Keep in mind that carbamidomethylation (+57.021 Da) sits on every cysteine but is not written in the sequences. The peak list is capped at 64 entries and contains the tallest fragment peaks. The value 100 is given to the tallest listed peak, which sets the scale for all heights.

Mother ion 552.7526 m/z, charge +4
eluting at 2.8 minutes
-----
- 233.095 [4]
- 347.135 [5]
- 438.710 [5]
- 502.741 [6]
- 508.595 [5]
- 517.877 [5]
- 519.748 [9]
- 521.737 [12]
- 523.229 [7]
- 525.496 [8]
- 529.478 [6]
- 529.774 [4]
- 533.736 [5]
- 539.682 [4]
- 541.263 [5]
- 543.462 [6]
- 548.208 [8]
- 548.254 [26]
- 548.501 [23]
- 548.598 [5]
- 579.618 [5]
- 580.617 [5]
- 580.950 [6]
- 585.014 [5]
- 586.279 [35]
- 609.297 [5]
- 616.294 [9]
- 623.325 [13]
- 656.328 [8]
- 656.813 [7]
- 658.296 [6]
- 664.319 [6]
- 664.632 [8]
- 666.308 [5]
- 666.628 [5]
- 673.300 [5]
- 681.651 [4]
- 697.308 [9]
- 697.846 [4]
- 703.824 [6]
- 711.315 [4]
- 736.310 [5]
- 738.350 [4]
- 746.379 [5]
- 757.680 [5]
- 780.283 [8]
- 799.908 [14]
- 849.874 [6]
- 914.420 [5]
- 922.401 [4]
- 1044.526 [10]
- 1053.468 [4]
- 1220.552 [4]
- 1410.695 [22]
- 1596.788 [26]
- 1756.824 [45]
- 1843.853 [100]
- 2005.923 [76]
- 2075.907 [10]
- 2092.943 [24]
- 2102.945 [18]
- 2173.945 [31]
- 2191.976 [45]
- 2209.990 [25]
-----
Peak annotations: {"b3-H2O": 347.135, "precursor-H2O(4+)": 548.254, "precursor-NH3(4+)": 548.501, "y15(3+)": 586.279, "y5": 623.325, "b12-H2O(2+)": 658.296, "y6": 738.350, "y13-H2O(2+)": 746.379, "y12": 1410.695, "y14": 1596.788, "y15": 1756.824, "y16": 1843.853}
Plausible peptides:
* NSYSCSVVHEGLHN[Deamidated]HHTTK [0.30]
* other [0.70]
Neutral mass: 2206.981 Da

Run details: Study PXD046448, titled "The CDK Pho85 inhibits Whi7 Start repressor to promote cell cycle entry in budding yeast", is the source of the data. Sampled organism(s): Saccharomyces cerevisiae. Conditions of this sample: genotype: wild type. Protease: trypsin.